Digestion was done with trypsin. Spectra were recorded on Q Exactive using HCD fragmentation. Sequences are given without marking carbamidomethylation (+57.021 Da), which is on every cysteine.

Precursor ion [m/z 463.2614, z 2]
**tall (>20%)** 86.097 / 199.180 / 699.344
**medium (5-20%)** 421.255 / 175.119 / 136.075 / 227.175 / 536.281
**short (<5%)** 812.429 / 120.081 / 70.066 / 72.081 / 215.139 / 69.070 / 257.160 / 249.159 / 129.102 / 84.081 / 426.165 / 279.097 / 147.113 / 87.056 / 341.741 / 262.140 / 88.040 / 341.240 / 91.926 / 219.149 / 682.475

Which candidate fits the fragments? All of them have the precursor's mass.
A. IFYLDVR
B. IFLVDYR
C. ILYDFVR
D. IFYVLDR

Option C: ILYDFVR.

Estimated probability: 0.99
Peak annotations: 72.081 -> imm(V); 86.097 -> imm(L/I); 88.040 -> imm(D); 120.081 -> imm(F); 136.075 -> imm(Y); 175.119 -> y1; 199.180 -> a2; 227.175 -> b2; 257.160 -> y2-NH3; 279.097 -> int YD; 421.255 -> y3; 426.165 -> int YDF; 536.281 -> y4; 699.344 -> y5; 812.429 -> y6